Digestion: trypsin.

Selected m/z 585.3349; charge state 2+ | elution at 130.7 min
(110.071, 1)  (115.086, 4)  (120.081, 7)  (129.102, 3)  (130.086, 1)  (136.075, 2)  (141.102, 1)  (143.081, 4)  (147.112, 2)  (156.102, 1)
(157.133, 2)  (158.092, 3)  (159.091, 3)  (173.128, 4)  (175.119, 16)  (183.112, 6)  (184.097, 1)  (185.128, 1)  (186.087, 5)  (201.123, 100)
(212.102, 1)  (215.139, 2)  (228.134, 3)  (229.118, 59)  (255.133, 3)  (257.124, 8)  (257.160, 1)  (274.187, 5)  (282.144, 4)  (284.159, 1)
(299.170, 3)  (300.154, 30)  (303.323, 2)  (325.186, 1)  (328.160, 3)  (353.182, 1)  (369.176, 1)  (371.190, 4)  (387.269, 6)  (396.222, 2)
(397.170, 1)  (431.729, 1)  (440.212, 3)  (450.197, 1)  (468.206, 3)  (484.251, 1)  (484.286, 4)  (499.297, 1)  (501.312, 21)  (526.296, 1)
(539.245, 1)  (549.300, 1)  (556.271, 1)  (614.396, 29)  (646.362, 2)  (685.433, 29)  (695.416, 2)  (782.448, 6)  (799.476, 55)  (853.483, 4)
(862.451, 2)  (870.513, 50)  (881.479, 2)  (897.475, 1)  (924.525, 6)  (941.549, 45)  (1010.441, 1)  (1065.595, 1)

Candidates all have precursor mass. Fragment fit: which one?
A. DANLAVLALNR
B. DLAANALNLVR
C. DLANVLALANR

Answer: B
The counts of b and y ions that match are 2 for A, 13 for B and 5 for C.

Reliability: 0.99
Marked peaks: 175.119 y1+, 274.187 y2+, 387.269 y3+, 501.312 y4+, 614.396 y5+, 685.433 y6+, 799.476 y7+, 870.513 y8+, 941.549 y9+, 229.118 b2+, 300.154 b3+, 371.190 b4+, 556.271 b6+, 158.092 y1-NH3+, 257.160 y2-NH3+, 484.286 y4-NH3+, 782.448 y7-NH3+, 853.483 y8-NH3+, 924.525 y9-NH3+, 282.144 b3-H2O+, 353.182 b4-H2O+, 468.206 b5-NH3+, 539.245 b6-NH3+, 201.123 a2+, 115.086 int. AA-CO, 143.081 int. AA, 157.133 int. LA-CO, 185.128 int. LA, 186.087 int. AN, 228.134 int. LN, 257.124 int. AAN, 299.170 int. NAL, 328.160 int. AANA